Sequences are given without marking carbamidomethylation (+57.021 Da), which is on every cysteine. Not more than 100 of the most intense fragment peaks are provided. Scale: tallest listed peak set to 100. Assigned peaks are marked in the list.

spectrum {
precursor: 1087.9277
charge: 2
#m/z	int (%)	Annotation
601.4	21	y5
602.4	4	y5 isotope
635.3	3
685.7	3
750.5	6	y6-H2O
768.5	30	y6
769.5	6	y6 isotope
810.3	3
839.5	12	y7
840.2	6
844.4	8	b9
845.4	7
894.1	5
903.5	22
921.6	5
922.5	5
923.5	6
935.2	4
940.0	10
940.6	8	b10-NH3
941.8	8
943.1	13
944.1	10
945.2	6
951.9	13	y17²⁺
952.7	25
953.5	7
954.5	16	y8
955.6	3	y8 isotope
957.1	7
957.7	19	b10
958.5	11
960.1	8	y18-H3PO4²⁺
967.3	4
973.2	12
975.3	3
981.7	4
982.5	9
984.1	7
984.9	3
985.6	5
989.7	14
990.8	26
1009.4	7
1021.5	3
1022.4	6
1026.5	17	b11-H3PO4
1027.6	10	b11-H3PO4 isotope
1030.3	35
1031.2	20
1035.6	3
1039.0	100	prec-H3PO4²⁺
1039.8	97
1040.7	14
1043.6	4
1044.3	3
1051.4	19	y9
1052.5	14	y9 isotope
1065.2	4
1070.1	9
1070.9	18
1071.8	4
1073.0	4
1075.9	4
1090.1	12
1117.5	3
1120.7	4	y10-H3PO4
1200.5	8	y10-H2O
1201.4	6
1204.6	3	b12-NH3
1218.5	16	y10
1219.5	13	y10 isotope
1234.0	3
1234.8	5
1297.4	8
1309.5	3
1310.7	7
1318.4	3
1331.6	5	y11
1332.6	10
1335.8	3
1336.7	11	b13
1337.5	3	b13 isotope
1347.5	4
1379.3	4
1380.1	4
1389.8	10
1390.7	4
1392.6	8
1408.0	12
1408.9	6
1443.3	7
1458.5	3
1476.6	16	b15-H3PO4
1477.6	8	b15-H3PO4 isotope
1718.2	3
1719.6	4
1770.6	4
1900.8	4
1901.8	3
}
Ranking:
1. ASNPSGNSEIS[Phospho]PDAS[Phospho]PVEEK: 0.99
Mods: phosphorylation on S11 and phosphorylation on S15 | Molecular formula: C82H133N23O42P2 | Precursor error: -2.1 ppm | Matched intensity: 39% | Backbone bonds with an ion: 8 of 19 | Source protein: Protein ENHANCED DISEASE RESISTANCE 4 (EDR4, Q9FHK4) | Location: 177-196 | Taxon: Arabidopsis thaliana | Measured neutral mass: 2173.841 Da | Order taken from the database: A1-N3, P4-E9, P16-K20

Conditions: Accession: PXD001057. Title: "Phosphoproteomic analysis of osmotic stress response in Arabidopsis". Sample: Arabidopsis thaliana. Conditions of this sample: strain: Columbia-0; genotype: wild type; time: 10 d growth, 5 min treatment; medium: modified Murashige and Skoog liquid medium with 1% sucrose; extract: soluble fraction, phosphopeptides enriched by TiO2; fraction: SCX fraction 3. What were the spectra measured on? LTQ Orbitrap. Fragment m/z values are accurate only to about 0.5.